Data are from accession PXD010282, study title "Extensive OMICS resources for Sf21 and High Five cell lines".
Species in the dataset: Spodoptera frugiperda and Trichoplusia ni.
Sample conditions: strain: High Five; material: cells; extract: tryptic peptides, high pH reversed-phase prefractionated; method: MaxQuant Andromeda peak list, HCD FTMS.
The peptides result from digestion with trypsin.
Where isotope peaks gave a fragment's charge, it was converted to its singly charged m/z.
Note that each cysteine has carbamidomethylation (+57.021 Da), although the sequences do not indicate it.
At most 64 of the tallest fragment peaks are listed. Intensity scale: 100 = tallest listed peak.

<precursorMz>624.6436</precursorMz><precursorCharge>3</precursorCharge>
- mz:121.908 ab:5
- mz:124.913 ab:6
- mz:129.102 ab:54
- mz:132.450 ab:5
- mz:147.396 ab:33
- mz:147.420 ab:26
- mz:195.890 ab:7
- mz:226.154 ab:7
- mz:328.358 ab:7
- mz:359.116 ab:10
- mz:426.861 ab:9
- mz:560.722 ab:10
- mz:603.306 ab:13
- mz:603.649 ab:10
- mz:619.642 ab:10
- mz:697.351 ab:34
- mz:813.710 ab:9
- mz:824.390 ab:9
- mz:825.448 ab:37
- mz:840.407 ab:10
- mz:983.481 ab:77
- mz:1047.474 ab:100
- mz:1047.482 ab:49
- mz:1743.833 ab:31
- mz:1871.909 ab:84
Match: KPEDNLKPEGDM[+15.9949]EVVR (confidence 0.90)
Modifications: oxidation on M12 | Explained intensity: 58% | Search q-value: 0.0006 | Order not shown by the fragments: E3-L6, P8-R16
Annotated peaks:
226.15 b2
697.35 b6
825.45 b7
840.41 b15-H2O^2+
983.48 y9-CH4SO
1047.47 y9
1743.83 y15
1871.91 precursor